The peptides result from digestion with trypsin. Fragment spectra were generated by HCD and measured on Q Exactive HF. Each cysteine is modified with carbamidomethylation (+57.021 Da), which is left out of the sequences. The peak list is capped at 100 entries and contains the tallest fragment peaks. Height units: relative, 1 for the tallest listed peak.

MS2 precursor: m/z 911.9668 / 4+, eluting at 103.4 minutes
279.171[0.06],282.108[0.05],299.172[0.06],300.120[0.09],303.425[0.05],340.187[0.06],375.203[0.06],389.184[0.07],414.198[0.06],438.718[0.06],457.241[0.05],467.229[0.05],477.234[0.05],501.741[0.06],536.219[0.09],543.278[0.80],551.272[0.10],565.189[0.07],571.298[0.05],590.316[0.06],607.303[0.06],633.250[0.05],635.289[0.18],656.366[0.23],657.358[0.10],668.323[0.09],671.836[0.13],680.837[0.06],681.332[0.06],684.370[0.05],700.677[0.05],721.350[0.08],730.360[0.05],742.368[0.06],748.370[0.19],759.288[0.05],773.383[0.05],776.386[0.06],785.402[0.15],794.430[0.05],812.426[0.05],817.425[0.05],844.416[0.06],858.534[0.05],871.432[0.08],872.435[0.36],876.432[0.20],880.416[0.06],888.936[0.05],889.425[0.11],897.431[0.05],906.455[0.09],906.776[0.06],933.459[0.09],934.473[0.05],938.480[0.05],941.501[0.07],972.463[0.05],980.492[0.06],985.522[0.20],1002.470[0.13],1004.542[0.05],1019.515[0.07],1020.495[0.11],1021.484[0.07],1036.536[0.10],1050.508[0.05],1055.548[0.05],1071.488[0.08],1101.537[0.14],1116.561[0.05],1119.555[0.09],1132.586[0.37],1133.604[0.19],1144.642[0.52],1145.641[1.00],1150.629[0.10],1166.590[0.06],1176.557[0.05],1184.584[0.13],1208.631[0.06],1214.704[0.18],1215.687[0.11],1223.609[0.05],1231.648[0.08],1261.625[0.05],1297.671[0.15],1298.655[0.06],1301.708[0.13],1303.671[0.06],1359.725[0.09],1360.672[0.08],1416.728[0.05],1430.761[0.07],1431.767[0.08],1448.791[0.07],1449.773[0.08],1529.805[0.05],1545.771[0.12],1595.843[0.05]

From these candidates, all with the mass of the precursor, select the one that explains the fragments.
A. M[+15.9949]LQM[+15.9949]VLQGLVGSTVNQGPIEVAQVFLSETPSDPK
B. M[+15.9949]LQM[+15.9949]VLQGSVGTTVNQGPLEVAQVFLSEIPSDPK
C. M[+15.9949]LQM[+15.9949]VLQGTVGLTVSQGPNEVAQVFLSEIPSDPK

The answer is B, M[+15.9949]LQM[+15.9949]VLQGSVGTTVNQGPLEVAQVFLSEIPSDPK.

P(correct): 0.99
Marked peaks: 282.11 int. PSD-H2O, 299.17 int. LQG, 300.12 int. PSD, 340.19 int. PLE, 375.20 int. QVF, 389.18 b3, 477.23 int. FLSE, 536.22 b4, 543.28 y5, 635.29 b5, 656.37 y6, 671.84 y12-NH3^2, 684.37 b6-CH4SO, 730.36 b6-H2O, 748.37 b6, 785.40 y7, 872.44 y8, 876.43 b7, 933.46 b8, 985.52 y9, 1002.47 b9-H2O, 1020.50 b9, 1055.55 b10-CH4SO, 1101.54 b10-H2O, 1119.56 b10, 1132.59 y10, 1176.56 b11, 1231.65 y11, 1359.73 y12, 1360.67 b13-H2O, 1430.76 y13, 1431.77 y13 iso1, 1529.81 y14